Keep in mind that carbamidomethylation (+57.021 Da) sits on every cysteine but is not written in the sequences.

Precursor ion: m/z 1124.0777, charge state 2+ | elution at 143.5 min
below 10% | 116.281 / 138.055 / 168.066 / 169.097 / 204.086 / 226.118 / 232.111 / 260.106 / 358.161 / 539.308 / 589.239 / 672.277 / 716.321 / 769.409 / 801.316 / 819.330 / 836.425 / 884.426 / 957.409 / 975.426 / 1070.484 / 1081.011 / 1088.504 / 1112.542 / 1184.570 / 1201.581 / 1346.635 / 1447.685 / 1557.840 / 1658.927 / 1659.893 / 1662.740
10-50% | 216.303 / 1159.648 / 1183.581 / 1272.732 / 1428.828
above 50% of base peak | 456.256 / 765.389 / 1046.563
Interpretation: CVGSGGATEGVLLPLAPPDPSPR
Assignment confidence: 90%
Competing matches: none
Molecular formula: C97H159N27O32S | Backbone bonds with an ion: 9 of 22 | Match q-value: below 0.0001 | Source protein: Intercellular adhesion molecule 5 (ICAM5, Q9UMF0)
Explained peaks: [(169.10, "int AP"), (232.11, "a2"), (260.11, "b2"), (456.26, "y4"), (589.24, "b7"), (672.28, "b8-H2O"), (765.39, "y7"), (801.32, "b9-H2O"), (819.33, "b9"), (836.43, "y8"), (957.41, "b11-H2O"), (975.43, "b11"), (1046.56, "y10"), (1070.48, "b12-H2O"), (1088.50, "b12"), (1159.65, "y11"), (1183.58, "b13-H2O"), (1201.58, "b13"), (1272.73, "y12"), (1428.83, "y14")]

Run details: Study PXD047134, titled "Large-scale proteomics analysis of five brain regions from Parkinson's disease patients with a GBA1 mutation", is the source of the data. The sample was obtained from Homo sapiens. The sample: material: brain tissue; clinical group: idiopathic Parkinson's disease. Protease for the digest: trypsin. Note that the data were acquired on Q Exactive HF with HCD fragmentation.